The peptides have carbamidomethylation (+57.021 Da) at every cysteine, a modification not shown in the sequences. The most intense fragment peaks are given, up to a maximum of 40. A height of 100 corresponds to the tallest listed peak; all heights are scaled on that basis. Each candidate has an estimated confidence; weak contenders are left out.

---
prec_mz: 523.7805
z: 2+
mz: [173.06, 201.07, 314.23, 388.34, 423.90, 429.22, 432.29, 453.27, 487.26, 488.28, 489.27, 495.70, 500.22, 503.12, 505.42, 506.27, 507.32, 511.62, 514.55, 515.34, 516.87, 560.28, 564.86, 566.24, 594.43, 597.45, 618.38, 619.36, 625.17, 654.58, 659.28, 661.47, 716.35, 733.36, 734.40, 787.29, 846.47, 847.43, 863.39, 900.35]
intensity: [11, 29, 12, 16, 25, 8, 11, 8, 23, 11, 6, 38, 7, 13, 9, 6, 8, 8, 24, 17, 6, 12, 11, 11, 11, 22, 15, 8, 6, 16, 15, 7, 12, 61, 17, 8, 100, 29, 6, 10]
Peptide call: AEIDMVQIK, probability 0.99
Elemental formula: C45H79N11O15S
Calculated mass: 1045.5478 Da
Mass error: -1.3 ppm
Share of listed intensity explained: 61%
Bonds covered: 7 of 8
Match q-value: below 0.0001
Order taken from the database: A1-E2
Peak identities: 388.34 y3; 487.26 y4; 618.38 y5; 733.36 y6; 846.47 y7; 423.90 y7^2; 201.07 b2; 314.23 b3; 429.22 b4; 560.28 b5; 659.28 b6; 787.29 b7; 900.35 b8; 716.35 y6-NH3; 173.06 a2; 619.36 y5 isotope; 734.40 y6 isotope; 847.43 y7 isotope

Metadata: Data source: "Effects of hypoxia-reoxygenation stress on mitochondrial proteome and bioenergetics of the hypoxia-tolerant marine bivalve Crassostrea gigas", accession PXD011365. Origin (species): Magallana gigas. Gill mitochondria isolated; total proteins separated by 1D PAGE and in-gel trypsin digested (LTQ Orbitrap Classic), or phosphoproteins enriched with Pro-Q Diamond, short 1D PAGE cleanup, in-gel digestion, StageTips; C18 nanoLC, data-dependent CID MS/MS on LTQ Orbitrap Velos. Conditions of this sample: material: gill mitochondria; extract: phosphoprotein-enriched mitochondrial proteins. The enzyme used for digestion was trypsin. Fragment masses are of low resolution, good to about 0.5 m/z.